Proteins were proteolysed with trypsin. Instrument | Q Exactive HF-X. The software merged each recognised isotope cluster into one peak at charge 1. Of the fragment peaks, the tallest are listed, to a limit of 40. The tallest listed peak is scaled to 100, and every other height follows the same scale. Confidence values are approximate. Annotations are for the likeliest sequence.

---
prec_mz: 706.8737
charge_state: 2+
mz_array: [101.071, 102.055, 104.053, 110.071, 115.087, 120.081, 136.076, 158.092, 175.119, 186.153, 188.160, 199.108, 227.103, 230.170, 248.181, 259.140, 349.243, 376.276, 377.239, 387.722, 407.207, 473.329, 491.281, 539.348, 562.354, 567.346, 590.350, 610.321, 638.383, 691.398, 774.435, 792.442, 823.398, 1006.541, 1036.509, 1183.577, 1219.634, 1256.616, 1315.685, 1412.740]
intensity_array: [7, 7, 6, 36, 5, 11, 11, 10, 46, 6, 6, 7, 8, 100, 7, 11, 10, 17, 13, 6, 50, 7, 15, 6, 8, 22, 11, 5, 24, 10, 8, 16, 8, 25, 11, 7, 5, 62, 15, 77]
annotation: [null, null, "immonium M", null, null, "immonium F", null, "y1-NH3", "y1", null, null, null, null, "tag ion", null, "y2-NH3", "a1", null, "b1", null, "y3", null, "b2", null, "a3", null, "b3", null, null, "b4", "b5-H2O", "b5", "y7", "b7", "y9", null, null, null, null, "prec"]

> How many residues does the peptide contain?
The peptide is 10 residues long.

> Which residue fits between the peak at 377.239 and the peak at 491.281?
Observed 114.042, residue mass 114.043, matched to asparagine (N).

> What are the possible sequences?
(tmt)-FNVTTVDMTR [almost certain, 99%]

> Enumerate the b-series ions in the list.
b1, b2, b3, b4, b5 and b7.

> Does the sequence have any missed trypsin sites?
Zero missed sites.

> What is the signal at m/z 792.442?
Peak m/z 792.442 -> b5: the first 5 residues (FNVTT), charge 1+.